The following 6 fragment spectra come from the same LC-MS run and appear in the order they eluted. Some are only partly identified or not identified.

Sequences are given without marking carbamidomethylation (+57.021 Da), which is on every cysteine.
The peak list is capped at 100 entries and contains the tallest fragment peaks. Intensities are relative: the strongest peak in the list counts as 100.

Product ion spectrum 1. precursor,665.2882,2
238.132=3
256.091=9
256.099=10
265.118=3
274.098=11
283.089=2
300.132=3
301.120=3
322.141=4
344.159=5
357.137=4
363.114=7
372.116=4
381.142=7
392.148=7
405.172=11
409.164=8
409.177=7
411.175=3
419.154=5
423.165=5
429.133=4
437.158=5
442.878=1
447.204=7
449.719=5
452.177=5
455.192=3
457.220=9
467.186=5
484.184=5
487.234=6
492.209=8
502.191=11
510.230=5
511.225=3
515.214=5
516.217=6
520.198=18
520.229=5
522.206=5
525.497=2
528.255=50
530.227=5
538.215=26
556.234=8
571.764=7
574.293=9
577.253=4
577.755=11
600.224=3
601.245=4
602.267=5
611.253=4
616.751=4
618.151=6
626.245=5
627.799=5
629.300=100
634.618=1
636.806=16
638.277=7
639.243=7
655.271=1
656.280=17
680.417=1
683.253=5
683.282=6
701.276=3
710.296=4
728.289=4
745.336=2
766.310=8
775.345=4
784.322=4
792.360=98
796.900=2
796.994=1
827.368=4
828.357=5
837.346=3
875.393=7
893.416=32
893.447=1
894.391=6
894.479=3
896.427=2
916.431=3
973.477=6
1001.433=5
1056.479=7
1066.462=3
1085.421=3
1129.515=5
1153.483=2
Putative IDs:
1) GTDYTYTAD[Dehydrated]GQR - 85%
Share of listed intensity explained: 55%
Bonds covered: 6 of 11
Taxon: Flavobacterium johnsoniae
Order not shown by the fragments: G1-D3, D9-R12
Peak identities: 256.091 b3-H2O | 265.118 int. YT | 274.098 b3 | 419.154 b4-H2O | 437.158 b4 | 447.204 y8^2 | 457.220 y4 | 511.225 y5-NH3 | 520.198 b5-H2O | 520.229 y9-NH3^2 | 528.255 y5 | 538.215 b5 | 577.253 y10-H2O^2 | 629.300 y6 | 656.280 precursor-H2O^2 | 701.276 b6 | 775.345 y7-NH3 | 784.322 b7-H2O | 792.360 y7 | 875.393 y8-H2O | 893.416 y8 | 1056.479 y9 | 1153.483 y10-H2O

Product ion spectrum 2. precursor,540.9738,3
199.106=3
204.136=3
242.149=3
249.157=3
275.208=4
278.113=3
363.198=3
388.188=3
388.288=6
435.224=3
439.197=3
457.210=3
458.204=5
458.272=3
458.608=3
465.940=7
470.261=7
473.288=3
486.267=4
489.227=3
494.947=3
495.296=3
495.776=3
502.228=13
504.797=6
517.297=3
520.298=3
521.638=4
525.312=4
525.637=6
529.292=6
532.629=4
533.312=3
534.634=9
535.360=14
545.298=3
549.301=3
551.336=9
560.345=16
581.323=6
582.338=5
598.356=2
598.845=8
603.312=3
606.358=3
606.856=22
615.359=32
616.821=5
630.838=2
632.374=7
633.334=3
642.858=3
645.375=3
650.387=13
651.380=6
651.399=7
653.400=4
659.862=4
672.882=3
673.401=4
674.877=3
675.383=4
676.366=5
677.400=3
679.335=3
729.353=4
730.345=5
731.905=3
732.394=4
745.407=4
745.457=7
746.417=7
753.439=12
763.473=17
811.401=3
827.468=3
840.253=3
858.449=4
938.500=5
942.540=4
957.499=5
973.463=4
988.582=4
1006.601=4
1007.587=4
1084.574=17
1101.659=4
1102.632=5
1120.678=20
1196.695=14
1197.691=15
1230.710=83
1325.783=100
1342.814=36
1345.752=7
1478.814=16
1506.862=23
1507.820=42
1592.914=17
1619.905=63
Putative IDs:
1) GGYLQ[Ammonia-loss]IDKLDFIKK - 70%
Peak identities: 275.208 y2 | 278.113 b3 | 388.188 int. YLQ[Ammonia-loss] | 388.288 y3 | 486.267 b9^2 | 495.296 y8-NH3^2 | 502.228 b5 | 535.360 y4 | 551.336 y9-H2O^2 | 560.345 y9^2 | 606.856 y10-H2O^2 | 632.374 y5-H2O | 650.387 y5 | 730.345 b7 | 745.407 y12-NH3^2 | 745.457 y6-H2O | 763.473 y6 | 858.449 b8 | 988.582 y8-H2O | 1006.601 y8 | 1101.659 y9-H2O | 1102.632 y9-NH3 | 1230.710 y10 | 1325.783 y11-H2O | 1506.862 y12

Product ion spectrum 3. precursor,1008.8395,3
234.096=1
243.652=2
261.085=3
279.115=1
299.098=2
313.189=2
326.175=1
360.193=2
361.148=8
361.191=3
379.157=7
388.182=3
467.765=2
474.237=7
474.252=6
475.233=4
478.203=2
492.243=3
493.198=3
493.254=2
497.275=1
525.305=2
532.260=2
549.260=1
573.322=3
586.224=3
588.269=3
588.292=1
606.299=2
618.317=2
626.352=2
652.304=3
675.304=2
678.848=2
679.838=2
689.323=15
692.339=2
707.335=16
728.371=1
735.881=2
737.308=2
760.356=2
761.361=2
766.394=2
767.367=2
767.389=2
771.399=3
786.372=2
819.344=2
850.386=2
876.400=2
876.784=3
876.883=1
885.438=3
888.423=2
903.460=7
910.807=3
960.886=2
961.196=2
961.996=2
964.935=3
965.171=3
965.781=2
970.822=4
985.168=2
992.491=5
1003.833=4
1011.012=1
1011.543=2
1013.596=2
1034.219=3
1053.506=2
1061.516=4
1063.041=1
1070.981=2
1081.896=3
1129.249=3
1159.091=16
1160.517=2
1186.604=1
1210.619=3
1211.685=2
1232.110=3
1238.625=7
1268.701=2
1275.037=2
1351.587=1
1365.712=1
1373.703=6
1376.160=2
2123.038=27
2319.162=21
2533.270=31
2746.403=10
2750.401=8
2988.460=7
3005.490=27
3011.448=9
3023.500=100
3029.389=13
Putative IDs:
1) NYTIGGTPVPGQSPNAIPN[Deamidated]PDLKWEETK - 30%
2) NYTIGGTPVPGQSPN[Deamidated]AIPNPDLKWEETK - 15%
3) NYTIGGTPVPGQ[Deamidated]SPNAIPNPDLKWEETK - 10%
Positional isomers that this scan does not fully resolve.
Peak identities (best match): 261.085 b2-NH3 | 326.175 int. IPN[Deamidated] | 361.148 b3-H2O | 379.157 b3 | 474.237 b4-H2O | 492.243 b4 | 549.260 b5 | 588.269 b6-H2O | 606.299 b6 | 675.304 y5-NH3 | 689.323 b7-H2O | 707.335 b7 | 735.881 y12^2 | 771.399 y13^2 | 786.372 b8-H2O | 885.438 b9-H2O | 903.460 b9 | 970.822 y27^3 | 1061.516 y19^2 | 1238.625 y23^2 | 2533.270 y24

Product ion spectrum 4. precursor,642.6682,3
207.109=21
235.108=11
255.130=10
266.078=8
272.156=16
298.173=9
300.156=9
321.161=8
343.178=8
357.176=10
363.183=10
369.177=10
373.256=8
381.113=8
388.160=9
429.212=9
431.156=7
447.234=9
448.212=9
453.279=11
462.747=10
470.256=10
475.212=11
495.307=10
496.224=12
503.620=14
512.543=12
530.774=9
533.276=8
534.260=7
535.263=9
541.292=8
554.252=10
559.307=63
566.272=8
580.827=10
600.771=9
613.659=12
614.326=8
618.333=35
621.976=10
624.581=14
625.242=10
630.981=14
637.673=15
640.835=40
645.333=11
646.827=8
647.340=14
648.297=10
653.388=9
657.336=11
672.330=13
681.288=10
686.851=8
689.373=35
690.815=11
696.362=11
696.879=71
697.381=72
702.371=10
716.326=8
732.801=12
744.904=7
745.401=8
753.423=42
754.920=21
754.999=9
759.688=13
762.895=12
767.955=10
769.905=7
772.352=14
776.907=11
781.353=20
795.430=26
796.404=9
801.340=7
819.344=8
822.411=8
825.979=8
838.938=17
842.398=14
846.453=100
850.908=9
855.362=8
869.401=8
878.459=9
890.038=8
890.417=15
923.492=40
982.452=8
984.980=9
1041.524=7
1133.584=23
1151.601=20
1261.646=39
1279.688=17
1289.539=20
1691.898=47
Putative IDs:
1) SFN[Deamidated]AILQDIQVHPVTDK - 98%
Share of listed intensity explained: 45%
Bonds covered: 12 of 16
Taxon: Flavobacterium johnsoniae
Order not shown by the fragments: N3-A4, P13-V14, T15-K17
Peak identities: 207.109 a2 | 235.108 b2 | 300.156 int. N[Deamidated]AI | 357.176 int. LQD | 363.183 y3 | 534.260 b5 | 541.292 y5-H2O | 559.307 y5 | 613.659 y16^3 | 647.340 b6 | 696.362 y6 | 696.879 y12^2 | 697.381 y12^2+i | 744.904 y13-NH3^2 | 745.401 y13-NH3^2+i | 753.423 y13^2 | 795.430 y7 | 846.453 y15^2 | 890.417 b8 | 923.492 y8 | 1133.584 y10-H2O | 1151.601 y10 | 1261.646 y11-H2O | 1279.688 y11 | 1691.898 y15

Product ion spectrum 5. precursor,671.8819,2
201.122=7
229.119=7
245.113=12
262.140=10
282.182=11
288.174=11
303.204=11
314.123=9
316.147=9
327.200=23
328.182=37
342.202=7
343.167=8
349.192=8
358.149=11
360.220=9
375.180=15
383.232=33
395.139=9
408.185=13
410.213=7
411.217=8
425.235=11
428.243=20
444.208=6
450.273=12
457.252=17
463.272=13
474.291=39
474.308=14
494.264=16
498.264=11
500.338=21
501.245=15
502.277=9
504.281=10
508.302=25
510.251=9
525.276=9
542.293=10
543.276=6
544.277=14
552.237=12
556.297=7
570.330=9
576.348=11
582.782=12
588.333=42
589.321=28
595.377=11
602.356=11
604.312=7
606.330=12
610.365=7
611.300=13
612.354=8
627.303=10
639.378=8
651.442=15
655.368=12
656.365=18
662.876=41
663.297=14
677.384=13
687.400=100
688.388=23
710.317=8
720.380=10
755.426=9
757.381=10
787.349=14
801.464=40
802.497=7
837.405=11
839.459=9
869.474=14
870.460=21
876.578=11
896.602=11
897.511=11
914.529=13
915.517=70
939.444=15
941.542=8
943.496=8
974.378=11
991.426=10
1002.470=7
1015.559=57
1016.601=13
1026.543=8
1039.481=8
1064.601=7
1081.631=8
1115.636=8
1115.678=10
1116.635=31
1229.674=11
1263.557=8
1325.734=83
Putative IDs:
1) LN[Deamidated]VTNLVDLVNK - 75%
2) LNVTNLVDLVN[Deamidated]K - 20%
Positional isomers that this scan does not fully resolve.
Peak identities (best match): 201.122 a2 | 229.119 b2 | 327.200 int. NLV | 328.182 b3 | 360.220 y3 | 411.217 b4-H2O | 508.302 y9^2 | 525.276 b5-H2O | 543.276 b5 | 570.330 y5-H2O | 588.333 y5 | 606.330 y11-H2O^2 | 656.365 b6 | 662.876 precursor-H2O^2 | 687.400 y6 | 755.426 b7 | 870.460 b8 | 897.511 y8-NH3 | 914.529 y8 | 1015.559 y9 | 1064.601 b10-H2O | 1229.674 y11

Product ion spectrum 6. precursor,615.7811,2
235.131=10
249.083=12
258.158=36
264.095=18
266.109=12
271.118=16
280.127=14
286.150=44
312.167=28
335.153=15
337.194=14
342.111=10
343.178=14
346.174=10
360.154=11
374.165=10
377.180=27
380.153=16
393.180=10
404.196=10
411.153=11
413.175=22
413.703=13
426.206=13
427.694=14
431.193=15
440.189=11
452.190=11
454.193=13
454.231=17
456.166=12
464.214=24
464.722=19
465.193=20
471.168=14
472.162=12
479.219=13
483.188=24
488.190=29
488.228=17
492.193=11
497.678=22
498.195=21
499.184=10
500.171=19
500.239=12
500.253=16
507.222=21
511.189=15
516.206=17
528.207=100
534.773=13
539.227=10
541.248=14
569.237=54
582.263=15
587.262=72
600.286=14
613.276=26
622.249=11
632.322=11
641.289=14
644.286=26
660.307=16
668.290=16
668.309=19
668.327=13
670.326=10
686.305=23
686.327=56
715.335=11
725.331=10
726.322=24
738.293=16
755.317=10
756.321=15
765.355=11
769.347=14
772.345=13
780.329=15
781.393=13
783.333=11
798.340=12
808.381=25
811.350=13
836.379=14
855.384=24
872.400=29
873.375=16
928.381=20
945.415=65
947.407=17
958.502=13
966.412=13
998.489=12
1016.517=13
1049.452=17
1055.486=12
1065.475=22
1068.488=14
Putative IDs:
1) VWWDVN[Ammonia-loss]APNF - 70%
Peak identities: 258.158 a2 | 280.127 y2 | 286.150 b2 | 360.154 y3-NH3 | 377.180 y3 | 380.153 int. N[Ammonia-loss]APN | 431.193 y4-NH3 | 454.231 b3-H2O | 488.190 int. WWD | 498.195 int. WDVN[Ammonia-loss] | 528.207 y5-NH3 | 569.237 b4-H2O | 587.262 b4 | 668.327 b5-H2O | 686.327 b5 | 783.333 b6 | 836.379 b7-H2O | 928.381 y8-NH3 | 945.415 y8 | 1065.475 b9

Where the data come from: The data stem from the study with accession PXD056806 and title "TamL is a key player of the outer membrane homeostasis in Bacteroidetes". The origin of the sample is Flavobacterium johnsoniae. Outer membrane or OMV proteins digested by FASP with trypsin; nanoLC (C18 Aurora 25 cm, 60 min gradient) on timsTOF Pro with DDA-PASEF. Conditions of this sample: medium: CYE medium. Cleavage enzyme: trypsin. Instrument = timsTOF Pro.